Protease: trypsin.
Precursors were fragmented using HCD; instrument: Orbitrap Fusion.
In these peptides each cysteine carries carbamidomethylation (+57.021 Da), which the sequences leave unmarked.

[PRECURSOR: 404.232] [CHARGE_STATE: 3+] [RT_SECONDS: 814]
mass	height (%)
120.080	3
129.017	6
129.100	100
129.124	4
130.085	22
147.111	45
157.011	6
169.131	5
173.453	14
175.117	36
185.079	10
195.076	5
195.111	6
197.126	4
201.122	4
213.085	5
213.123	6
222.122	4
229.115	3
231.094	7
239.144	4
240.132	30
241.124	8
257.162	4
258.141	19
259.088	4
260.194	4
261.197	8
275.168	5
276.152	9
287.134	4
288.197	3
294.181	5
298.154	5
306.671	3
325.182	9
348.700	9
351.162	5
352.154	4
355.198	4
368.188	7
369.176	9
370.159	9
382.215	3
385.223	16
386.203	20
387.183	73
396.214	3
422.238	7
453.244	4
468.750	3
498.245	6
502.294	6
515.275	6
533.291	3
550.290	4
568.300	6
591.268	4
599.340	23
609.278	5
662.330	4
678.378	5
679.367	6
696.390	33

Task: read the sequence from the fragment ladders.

Taking the precursor at m/z 404.232 with its charge of 3+, we get a neutral mass of 1209.674 Da.

Beginning at water plus a proton (19.018), read the y ions from the C-terminus:
y1 147.111: +128.093 = K
y2 275.168: +128.057 = Q
y4 502.294: +227.126 = possibly A + R, or L/I + N, or Q + V
y5 599.340: +97.046 = P
y6 696.390: +97.050 = P
Last y ion to whole peptide (MH+): 514.29 = unidentified residues

b series, read from the N-terminus, starting from a proton (1.007):
b2 258.141: +257.134 = possibly A + W, or E + K, or R + T
b3 387.183: +129.042 = E
b4 515.275: +128.092 = K

The steps fix [gap 257.134]EKPP[gap 227.126]QK, where a mass stands for residues that they leave open.

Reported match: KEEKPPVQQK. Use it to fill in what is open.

257.134: KE, 257.138 by calculation
227.126: VQ, 227.127 by calculation
Its calculated mass is 1209.672 Da, and the precursor gives 1209.674.

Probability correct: 99%
Identified fragments: {"y1-H2O": 129.100, "y1-NH3": 130.085, "y1": 147.111, "internal-PV-CO": 169.131, "internal-PP": 195.111, "internal-PV": 197.126, "internal-EE-CO": 231.094, "b2-H2O": 240.132, "b2": 258.141, "internal-EE": 259.088, "y2": 275.168, "b5-NH3++": 298.154, "b5++": 306.671, "internal-PVQ": 325.182, "y6++": 348.700, "b6++": 355.198, "b3-H2O": 369.176, "b3-NH3": 370.159, "y3-NH3": 386.203, "b3": 387.183, "b7-NH3++": 396.214, "b8++": 468.750, "b4-NH3": 498.245, "y4": 502.294, "b4": 515.275, "internal-PPVQQ": 550.290, "y5": 599.340, "y6-NH3": 679.367, "y6": 696.390}